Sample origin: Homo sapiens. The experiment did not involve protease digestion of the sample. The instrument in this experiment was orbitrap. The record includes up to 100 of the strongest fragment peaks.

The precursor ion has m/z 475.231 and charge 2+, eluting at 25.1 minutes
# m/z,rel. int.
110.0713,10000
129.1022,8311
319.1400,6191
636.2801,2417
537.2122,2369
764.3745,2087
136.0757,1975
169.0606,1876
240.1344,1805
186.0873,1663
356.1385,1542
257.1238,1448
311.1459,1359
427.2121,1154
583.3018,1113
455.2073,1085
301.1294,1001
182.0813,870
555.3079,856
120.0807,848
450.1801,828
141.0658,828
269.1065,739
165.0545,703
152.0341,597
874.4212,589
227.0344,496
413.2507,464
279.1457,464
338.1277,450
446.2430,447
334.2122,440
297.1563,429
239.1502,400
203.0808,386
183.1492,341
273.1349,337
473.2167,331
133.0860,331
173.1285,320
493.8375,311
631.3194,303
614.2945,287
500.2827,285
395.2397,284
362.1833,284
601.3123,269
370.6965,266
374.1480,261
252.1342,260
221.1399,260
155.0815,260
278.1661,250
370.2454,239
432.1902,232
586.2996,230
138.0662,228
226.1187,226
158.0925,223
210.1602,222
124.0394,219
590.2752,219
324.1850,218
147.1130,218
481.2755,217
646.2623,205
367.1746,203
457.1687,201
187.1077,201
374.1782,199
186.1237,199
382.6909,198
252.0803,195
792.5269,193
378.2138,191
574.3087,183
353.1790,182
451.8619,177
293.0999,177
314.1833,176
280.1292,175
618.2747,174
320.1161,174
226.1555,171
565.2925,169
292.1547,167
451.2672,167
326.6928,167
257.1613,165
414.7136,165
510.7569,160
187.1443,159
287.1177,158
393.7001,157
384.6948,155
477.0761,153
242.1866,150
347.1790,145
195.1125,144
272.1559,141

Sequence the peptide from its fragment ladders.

With a charge of 2+, the precursor at m/z 475.231 amounts to 948.447 Da as a neutral molecule.

y ladder as read from the C-terminus, with water plus a proton (19.018) as the base:
y1 182.0813: +163.0635 = Y
y2 319.1400: +137.0587 = H
y3 450.1801: +131.0401 = M
y4 537.2122: +87.0321 = S
y5 636.2801: +99.0679 = V
y6 764.3745: +128.0944 = K
Taking the last y ion from MH+ leaves 185.08 = a gap that fits A + N, or G + Q (order open)

Here is the b series, read from the N-terminus and starting from a proton (1.007):
b2 186.0873: +185.0800 = a gap that fits A + N, or G + Q (order open)
b3 314.1833: +128.0960 = K
b4 413.2507: +99.0674 = V
b5 500.2827: +87.0320 = S
b6 631.3194: +131.0367 = M
From the last b ion to the whole peptide (MH+ - H2O): 300.12 = a gap that fits H + Y, or N + W (order open)

The steps fix <gap 185.0800>KVSMHY, where a mass stands for residues that they leave open.

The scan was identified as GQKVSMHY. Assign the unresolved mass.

- GQ: calculated 185.080, observed 185.0800
The peptide's calculated mass is 948.449 Da.

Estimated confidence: confident, 99%
Marked peaks: 110.0713 Imm-H, 319.1400 y2, 636.2801 y5, 537.2122 y4, 764.3745 y6, 136.0757 Imm-Y, 169.0606 b2-NH3, 186.0873 b2, 356.1385 int SMH, 455.2073 int VSMH, 301.1294 y2-H2O, 182.0813 y1, 450.1801 y3, 269.1065 y4^2, 874.4212 y7-H2O, 413.2507 b4, 338.1277 int SMH-H2O, 446.2430 int KVSM, 297.1563 b3-NH3, 631.3194 b6, 614.2945 b6-NH3, 500.2827 b5, 395.2397 b4-H2O, 158.0925 a2, 187.1077 int VS, 374.1782 y6-NH3^2, 382.6909 y6^2, 314.1833 b3, 618.2747 y5-H2O, 257.1613 int QK, 384.6948 b7^2